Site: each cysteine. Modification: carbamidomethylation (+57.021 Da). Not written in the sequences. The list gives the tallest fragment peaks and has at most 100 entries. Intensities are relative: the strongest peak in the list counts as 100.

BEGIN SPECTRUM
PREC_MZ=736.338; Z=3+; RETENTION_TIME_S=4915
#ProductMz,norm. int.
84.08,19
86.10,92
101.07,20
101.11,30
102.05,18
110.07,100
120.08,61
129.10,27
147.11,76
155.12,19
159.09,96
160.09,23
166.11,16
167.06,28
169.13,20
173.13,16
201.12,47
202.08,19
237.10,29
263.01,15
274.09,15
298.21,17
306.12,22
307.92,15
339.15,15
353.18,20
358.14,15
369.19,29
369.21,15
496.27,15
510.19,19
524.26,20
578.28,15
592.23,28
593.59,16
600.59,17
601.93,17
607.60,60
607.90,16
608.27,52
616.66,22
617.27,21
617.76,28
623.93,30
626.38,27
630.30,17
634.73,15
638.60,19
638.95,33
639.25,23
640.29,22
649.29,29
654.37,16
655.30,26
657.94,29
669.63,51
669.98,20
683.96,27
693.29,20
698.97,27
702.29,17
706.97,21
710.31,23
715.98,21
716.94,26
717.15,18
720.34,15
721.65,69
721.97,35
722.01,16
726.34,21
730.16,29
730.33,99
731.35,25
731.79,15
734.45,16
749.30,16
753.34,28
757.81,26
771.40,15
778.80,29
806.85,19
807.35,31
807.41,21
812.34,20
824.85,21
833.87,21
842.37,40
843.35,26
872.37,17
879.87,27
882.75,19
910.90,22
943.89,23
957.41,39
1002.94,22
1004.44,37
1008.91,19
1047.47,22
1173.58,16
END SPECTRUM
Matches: unknown
Observed mass: 2205.992 Da

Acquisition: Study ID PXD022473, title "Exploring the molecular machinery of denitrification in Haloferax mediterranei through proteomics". Sample source (organism): Haloferax mediterranei ATCC 33500. The sample: strain: R-4 (ATCC 33500); material: membrane fraction (detergent micelles); genotype: wild type; treatment: anaerobic with 50 mM nitrate (denitrifying); time: 6 days anaerobic incubation; medium: 20% salt water with 0.5% yeast extract; extract: Triton X-100 solubilised membrane proteins; method: reversed-phase peptide LC, positive ESI QTOF, Auto MS/MS. Proteins were proteolysed with trypsin. The technique used to fragment the peptides was CID.